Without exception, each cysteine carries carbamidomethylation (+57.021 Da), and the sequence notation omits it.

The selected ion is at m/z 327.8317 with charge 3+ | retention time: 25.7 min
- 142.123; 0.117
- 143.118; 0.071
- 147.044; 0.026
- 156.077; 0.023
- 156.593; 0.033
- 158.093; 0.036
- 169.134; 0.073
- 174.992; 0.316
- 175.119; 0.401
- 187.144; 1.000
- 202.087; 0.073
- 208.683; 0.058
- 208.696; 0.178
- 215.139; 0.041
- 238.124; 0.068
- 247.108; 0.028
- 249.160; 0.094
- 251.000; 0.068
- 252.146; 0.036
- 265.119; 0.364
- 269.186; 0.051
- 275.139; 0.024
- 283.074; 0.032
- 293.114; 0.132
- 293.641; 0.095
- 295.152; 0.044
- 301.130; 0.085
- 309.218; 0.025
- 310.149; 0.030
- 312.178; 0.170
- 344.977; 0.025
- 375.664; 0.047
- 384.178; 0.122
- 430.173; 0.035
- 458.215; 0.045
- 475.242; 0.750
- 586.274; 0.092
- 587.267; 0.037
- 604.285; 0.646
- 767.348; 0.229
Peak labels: 156.593 y2++ | 158.093 y1-NH3 | 175.119 y1 | 187.144 a2 | 215.139 b2 | 238.124 y3++ | 265.119 internal-YE-CO | 293.114 internal-YE | 293.641 y4-H2O++ | 295.152 y2-NH3 | 301.130 internal-YH | 312.178 y2 | 375.664 y5-NH3++ | 384.178 y5++ | 430.173 internal-EYH | 458.215 y3-NH3 | 475.242 y3 | 586.274 y4-H2O | 604.285 y4 | 767.348 y5
Peptide: TIYEYHR - 0.99
Molecular formula: C45H64N12O13; Calculated monoisotopic mass: 980.4716 Da; Mass error: +1.7 ppm; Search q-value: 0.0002; Protein: Plexin domain-containing protein 2 (Plxdc2, Q9DC11); Residues: 300-306; Organism: Mus musculus; Order not shown by the fragments: T1-I2

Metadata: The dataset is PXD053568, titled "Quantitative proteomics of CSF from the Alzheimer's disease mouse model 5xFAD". The sample originates from Mus musculus. Sample details: material: cerebrospinal fluid. Digestion protease: trypsin. Instrument used: Q Exactive HF. Fragmentation used: HCD.